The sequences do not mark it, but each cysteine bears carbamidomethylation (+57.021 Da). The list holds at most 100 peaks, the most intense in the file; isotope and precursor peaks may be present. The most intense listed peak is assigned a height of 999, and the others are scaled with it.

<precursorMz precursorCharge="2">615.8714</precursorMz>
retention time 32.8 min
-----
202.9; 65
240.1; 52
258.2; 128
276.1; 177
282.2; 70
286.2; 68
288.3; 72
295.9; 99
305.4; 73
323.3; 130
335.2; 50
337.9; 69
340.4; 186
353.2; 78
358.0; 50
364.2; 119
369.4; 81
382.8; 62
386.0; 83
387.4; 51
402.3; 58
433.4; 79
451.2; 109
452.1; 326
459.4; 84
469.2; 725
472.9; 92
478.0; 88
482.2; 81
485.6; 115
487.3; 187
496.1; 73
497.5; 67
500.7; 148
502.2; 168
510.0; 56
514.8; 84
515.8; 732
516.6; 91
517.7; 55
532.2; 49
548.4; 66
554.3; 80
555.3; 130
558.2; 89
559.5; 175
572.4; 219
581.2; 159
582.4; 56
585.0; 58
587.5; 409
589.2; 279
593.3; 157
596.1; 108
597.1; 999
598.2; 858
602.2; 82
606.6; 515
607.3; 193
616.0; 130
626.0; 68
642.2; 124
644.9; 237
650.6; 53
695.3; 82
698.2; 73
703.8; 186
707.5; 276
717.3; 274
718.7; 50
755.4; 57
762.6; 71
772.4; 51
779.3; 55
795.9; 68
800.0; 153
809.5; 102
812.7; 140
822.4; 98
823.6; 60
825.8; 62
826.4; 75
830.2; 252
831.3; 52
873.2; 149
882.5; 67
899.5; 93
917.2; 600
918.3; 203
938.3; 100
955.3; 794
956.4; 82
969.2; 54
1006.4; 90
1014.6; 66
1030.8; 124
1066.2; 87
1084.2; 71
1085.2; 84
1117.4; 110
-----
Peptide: LSLSIKALEEK
Est. probability: 0.99
Modifications: none | Chemical formula: C55H99N13O18 | Monoisotopic mass: 1229.7231 Da | Intensity explained: 30%
Peak annotations: y2 276.1; b3-H2O 295.9; y8^2 459.4; b5-H2O 496.1; y9^2 515.8; y5 589.2; prec-H2O^2 606.6; b6 642.2; b7-H2O 695.3; y6 717.3; b8 826.4; y7 830.2; y7 13C 831.3; y8 917.2; y8 13C 918.3; b9-NH3 938.3; b9 955.3; b9 13C 956.4; y10 1117.4

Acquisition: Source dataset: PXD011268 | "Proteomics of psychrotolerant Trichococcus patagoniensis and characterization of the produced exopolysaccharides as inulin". Taxon: Trichococcus patagoniensis. Enzyme used for proteolysis: trypsin. Precursors were fragmented using CID; instrument: LTQ Orbitrap. The fragment scans are low resolution (about ±0.5 m/z).